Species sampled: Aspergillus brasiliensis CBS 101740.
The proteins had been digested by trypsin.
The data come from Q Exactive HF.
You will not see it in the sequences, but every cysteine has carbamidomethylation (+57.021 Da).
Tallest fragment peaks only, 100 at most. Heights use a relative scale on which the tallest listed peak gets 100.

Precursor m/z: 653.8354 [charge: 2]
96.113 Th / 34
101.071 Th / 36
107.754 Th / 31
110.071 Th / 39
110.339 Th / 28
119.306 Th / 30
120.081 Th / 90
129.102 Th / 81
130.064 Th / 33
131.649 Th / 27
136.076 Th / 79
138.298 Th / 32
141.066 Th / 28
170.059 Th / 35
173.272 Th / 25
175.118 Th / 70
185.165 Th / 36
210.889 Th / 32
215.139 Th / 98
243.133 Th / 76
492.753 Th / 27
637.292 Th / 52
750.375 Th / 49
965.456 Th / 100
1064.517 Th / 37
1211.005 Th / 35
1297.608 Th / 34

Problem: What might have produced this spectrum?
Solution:
- ELVSQIFDEAR, 99%

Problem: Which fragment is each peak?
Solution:
175.12 y1 +R
637.29 y5
750.38 y6 +I
243.13 b2 +EL
215.14 a2
101.07 immonium Q
120.08 immonium F

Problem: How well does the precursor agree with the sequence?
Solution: Using the theoretical m/z of 653.8355, one obtains an error of -0.2 ppm.

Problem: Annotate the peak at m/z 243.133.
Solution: The signal at m/z 243.133 corresponds to b2, namely the first 2 residues (EL), charge 1+.